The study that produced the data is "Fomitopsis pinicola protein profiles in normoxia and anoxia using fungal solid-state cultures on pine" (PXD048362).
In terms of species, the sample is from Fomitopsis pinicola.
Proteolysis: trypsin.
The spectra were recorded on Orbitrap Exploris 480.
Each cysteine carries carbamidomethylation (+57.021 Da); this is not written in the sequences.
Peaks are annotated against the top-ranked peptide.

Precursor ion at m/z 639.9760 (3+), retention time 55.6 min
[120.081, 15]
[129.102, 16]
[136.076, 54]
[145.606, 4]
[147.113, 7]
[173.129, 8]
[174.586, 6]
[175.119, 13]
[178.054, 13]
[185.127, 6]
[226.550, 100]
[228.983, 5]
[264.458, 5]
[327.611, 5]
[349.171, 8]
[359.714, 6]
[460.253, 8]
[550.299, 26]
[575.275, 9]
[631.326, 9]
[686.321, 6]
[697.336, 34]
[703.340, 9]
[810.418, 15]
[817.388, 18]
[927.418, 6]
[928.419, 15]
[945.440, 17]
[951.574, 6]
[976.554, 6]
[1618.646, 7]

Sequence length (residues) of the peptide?
The peptide is 16 residues long.

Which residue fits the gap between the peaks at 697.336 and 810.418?
With a residue mass of 113.084, leucine or isoleucine (L/I) matches the gap of 113.082.

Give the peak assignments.
175.12 -> y1 +R | 460.25 -> y4 +EVG | 575.28 -> y5 +D | 703.34 -> y6 +Q | 817.39 -> y7 +N | 945.44 -> y8 +Q | 550.30 -> b5 | 697.34 -> b6 +M(ox) | 349.17 -> b6(2+) | 810.42 -> b7 +I | 928.42 -> y8-NH3 | 174.59 -> b3-H2O(2+) | 185.13 -> internal LA | 136.08 -> immonium Y

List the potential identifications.
HLDLAM(ox)IYQNQDEVGR
Estimated confidence: almost certain, 99%

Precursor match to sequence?
By calculation the m/z is 639.9756, which means an error of +0.6 ppm.

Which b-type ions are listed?
b5, b6 and b7.